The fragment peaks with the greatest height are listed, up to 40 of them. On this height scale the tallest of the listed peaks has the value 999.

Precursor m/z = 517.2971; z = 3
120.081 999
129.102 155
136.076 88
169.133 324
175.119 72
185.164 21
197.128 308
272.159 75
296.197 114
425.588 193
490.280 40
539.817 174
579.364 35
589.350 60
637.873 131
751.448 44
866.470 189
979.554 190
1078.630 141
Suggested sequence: AGFPVVLDATYLKR (0.85); else AGFPVVIDATYLKR (0.10)
PTMs: none | Calculated mass: 1548.8664 Da | Error: +2.0 ppm | Bonds covered: 8 of 13 | Taxon: Pseudomonas putida | Order not fixed by the main ion series: A1-F3, A9-T10, Y11-K13
Identified fragments under the best match:
120.081 999 immonium F
129.102 155 ?
136.076 88 immonium Y
169.133 324 internal PV-CO
175.119 72 y1
185.164 21 ?
197.128 308 internal PV
272.159 75 ?
296.197 114 internal PVV
425.588 193 y11+++
490.280 40 y8++
539.817 174 y9++
579.364 35 y4
589.350 60 y10++
637.873 131 y11++
751.448 44 y6
866.470 189 y7
979.554 190 y8
1078.630 141 y9

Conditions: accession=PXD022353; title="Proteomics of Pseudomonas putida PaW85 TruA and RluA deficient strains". The origin of the sample is Pseudomonas putida KT2440. Recorded for this sample: strain: PaW85 (KT2440 isogenic); material: whole cells; genotype: truA deletion; medium: M9 glucose + casamino acids; time: mid-log phase. Proteins were proteolysed with trypsin. These spectra were measured on LTQ Orbitrap XL.